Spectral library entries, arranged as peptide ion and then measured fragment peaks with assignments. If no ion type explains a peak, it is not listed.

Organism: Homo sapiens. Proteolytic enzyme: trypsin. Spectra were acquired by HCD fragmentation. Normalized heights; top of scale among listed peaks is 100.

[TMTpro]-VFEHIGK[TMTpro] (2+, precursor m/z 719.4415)
110.071 31 Imm-H
120.081 3 Imm-F
223.155 6 int. HI-CO
251.150 6 int. HI
267.109 4 int. EH
305.216 33 whole tag
376.290 31 a1+
379.748 4 y4++
404.284 66 b1+
414.177 15 int. FEH
451.322 24 y1+
508.343 92 y2+
523.359 5 a2+
527.263 5 int. FEHI
551.354 28 b2+
621.427 48 y3+
652.400 12 a3+
680.395 70 b3+
710.440 4 p-H2O++
758.485 48 y4+
789.459 33 a4+
817.454 100 b4+
869.520 5 y5-H2O+
887.528 14 y5+
902.545 12 a5+
930.537 36 b5+
987.560 13 b6+
1034.597 32 y6+
Estimated probability: 99%

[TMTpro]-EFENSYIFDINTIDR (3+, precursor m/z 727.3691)
120.081 48 Imm-F
136.075 100 Imm-Y
158.092 3 y1-NH3+
175.119 31 y1+
216.098 3 int. NT
263.102 4 int. FD
273.119 3 y2-NH3+
290.146 3 y2+
305.216 8 whole tag
376.186 4 int. IFD
406.263 3 a1+
434.259 19 b1+
504.278 5 y4+
581.324 20 b2+
601.294 4 y5-NH3+
618.320 12 y5+
682.373 4 a3+
710.368 32 b3+
731.404 28 y6+
796.413 3 a4+
824.411 20 b4+
846.431 23 y7+
883.448 8 a5+
893.433 28 b5-H2O+
911.443 31 b5+
976.475 3 y8-NH3+
993.499 43 y8+
1046.510 7 a6+
1056.495 6 b6-H2O+
1074.506 13 b6+
1106.583 15 y9+
1269.643 3 y10+
Estimated probability: 99%

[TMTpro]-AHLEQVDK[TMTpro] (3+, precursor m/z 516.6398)
110.071 51 Imm-H
215.139 5 int. LE-CO
223.155 3 int. HL-CO
240.097 6 int. EQ-H2O
243.135 6 int. LE
251.150 4 int. HL
257.159 69 b2++
258.108 5 int. EQ
283.678 2 y2++
305.215 13 whole tag
313.701 22 b3++
348.258 7 a1+
362.182 2 int. HLE-H2O
371.192 3 int. LEQ
376.253 59 b1+
378.223 36 b4++
380.191 2 int. HLE
388.238 3 y4-H2O++
433.247 2 b5-H2O++
442.252 22 b5++
451.321 32 y1+
485.317 17 a2+
513.311 100 b2+
548.336 2 y2-H2O+
566.347 56 y2+
598.399 6 a3+
626.395 12 b3+
665.415 29 y3+
727.440 3 a4+
755.438 18 b4+
775.463 3 y4-H2O+
776.448 10 y4-NH3+
793.475 9 y4+
883.495 3 b5+
922.518 6 y5+
Estimated probability: 99%

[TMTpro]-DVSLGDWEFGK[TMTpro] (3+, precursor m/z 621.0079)
120.081 59 Imm-F
159.092 100 Imm-W
183.113 12 int. SL-H2O
201.123 3 int. SL
286.140 4 int. LGD
305.216 10 whole tag
316.130 4 int. WE
420.243 17 b1+
451.322 37 y1+
508.343 60 y2+
519.312 14 b2+
588.333 15 b3-H2O+
606.344 32 b3+
655.412 48 y3+
691.435 4 a4+
701.412 3 b4-H2O+
719.430 12 b4+
766.445 5 y4-H2O+
776.450 9 b5+
784.454 10 y4+
873.468 4 b6-H2O+
891.476 81 b6+
1206.598 4 b8+
Estimated probability: 99%